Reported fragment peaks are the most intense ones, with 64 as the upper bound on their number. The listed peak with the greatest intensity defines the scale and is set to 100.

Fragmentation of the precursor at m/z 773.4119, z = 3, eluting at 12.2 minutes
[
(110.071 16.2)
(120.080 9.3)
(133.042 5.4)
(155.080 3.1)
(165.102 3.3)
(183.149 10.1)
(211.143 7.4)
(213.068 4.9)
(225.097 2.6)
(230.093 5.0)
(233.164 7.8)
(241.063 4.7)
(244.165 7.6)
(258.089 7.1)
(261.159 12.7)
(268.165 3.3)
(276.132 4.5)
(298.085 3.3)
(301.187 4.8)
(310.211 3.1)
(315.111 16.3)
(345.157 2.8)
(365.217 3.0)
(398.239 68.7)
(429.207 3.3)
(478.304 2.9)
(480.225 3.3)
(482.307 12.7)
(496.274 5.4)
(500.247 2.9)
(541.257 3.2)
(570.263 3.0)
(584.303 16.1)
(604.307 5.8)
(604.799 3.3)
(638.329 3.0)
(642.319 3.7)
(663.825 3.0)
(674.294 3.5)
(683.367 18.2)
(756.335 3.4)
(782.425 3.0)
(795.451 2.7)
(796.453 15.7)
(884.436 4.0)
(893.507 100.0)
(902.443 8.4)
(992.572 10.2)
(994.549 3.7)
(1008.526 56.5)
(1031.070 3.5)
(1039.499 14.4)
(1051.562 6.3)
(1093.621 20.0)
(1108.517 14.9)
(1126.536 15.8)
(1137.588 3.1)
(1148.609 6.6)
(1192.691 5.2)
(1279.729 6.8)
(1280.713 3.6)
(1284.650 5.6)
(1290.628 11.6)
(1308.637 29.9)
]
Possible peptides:
* C[+57.0215]PGPIITYHSVTVPLVGEPGPK (0.99)
Cleavages seen: 15 of 21; Order not fixed by the main ion series: C1-P2, P4-I6, T7-Y8, G17-E18, P21-K22
Marked peaks:
[
(110.071 16.2) "imm H"
(120.080 9.3) "n/a"
(133.042 5.4) "a_1"
(155.080 3.1) "int. PG"
(165.102 3.3) "n/a"
(183.149 10.1) "int. PI-CO"
(211.143 7.4) "int. PI"
(213.068 4.9) "n/a"
(225.097 2.6) "int. HS"
(230.093 5.0) "a_2"
(233.164 7.8) "n/a"
(241.063 4.7) "n/a"
(244.165 7.6) "y_2"
(258.089 7.1) "b_2"
(261.159 12.7) "n/a"
(268.165 3.3) "int. GPI"
(276.132 4.5) "n/a"
(298.085 3.3) "n/a"
(301.187 4.8) "y_3"
(310.211 3.1) "int. VPL"
(315.111 16.3) "b_3"
(345.157 2.8) "n/a"
(365.217 3.0) "int. PGPI"
(398.239 68.7) "y_4"
(429.207 3.3) "n/a"
(478.304 2.9) "int. PGPII"
(480.225 3.3) "n/a"
(482.307 12.7) "n/a"
(496.274 5.4) "int. PLVGE"
(500.247 2.9) "n/a"
(541.257 3.2) "n/a"
(570.263 3.0) "n/a"
(584.303 16.1) "y_6"
(604.307 5.8) "b_11-H2O++"
(604.799 3.3) "n/a"
(638.329 3.0) "b_6"
(642.319 3.7) "n/a"
(663.825 3.0) "b_12++"
(674.294 3.5) "n/a"
(683.367 18.2) "y_7"
(756.335 3.4) "n/a"
(782.425 3.0) "n/a"
(795.451 2.7) "n/a"
(796.453 15.7) "y_8"
(884.436 4.0) "b_8-H2O"
(893.507 100.0) "y_9"
(902.443 8.4) "b_8"
(992.572 10.2) "y_10"
(994.549 3.7) "n/a"
(1008.526 56.5) "n/a"
(1031.070 3.5) "y_20++"
(1039.499 14.4) "b_9"
(1051.562 6.3) "n/a"
(1093.621 20.0) "y_11"
(1108.517 14.9) "b_10-H2O"
(1126.536 15.8) "b_10"
(1137.588 3.1) "n/a"
(1148.609 6.6) "n/a"
(1192.691 5.2) "y_12"
(1279.729 6.8) "y_13"
(1280.713 3.6) "n/a"
(1284.650 5.6) "n/a"
(1290.628 11.6) "n/a"
(1308.637 29.9) "b_12-H2O"
]

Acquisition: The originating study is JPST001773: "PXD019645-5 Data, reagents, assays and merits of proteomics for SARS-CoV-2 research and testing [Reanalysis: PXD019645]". Deep-scale proteomes of cell line models used in SARS-CoV-2 research (Calu-3, Caco-2, ACE2-transfected A549, Vero E6) and proteome changes upon viral infection of Vero E6 cells, reanalysed here. Cell lysate digested and fractionated offline (about 48 fractions); fractions analysed by LC-MS/MS on an Orbitrap Fusion Lumos, processed with MaxQuant. The enzyme used for digestion was trypsin. Note that the instrument was Orbitrap Fusion Lumos.